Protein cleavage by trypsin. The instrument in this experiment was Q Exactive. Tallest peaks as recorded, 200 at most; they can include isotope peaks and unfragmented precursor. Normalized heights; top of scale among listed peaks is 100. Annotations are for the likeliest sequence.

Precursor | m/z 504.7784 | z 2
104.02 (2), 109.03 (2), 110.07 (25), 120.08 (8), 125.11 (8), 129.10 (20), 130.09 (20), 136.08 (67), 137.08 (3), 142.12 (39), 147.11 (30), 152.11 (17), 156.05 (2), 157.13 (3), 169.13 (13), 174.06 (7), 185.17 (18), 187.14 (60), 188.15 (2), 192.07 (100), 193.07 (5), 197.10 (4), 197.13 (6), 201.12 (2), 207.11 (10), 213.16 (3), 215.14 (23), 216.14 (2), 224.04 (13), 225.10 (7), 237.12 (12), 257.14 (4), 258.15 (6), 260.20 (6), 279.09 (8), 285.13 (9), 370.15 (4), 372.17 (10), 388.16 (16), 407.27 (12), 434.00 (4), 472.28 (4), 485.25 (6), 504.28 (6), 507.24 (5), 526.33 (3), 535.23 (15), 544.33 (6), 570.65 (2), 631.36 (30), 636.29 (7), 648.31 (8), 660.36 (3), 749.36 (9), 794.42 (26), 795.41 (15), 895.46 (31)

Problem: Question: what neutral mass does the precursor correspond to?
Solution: 1007.542 Da = 2 × (m/z − 1.00728).

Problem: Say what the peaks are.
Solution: 110.07 imm. H | 120.08 imm. F | 129.10 y(1)-H2O | 130.09 y(1)-NH3 | 136.08 imm. Y | 137.08 imm. Y isotope | 147.11 y(1) | 187.14 a(2) | 188.15 a(2) isotope | 197.10 internal SH-CO | 197.13 b(2)-H2O | 215.14 b(2) | 216.14 b(2) isotope | 225.10 internal SH | 257.14 internal HF-CO | 260.20 y(2) | 285.13 internal HF | 370.15 internal YSH-H2O | 372.17 internal SHF | 388.16 internal YSH | 407.27 y(3) | 485.25 internal SHFL | 544.33 y(4) | 631.36 y(5) | 749.36 b(6) | 794.42 y(6) | 895.46 y(7)

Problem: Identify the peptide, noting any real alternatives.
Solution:
- LTYSHFLK | almost certain

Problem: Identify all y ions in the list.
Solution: y1, y2, y3, y4, y5, y6 and y7.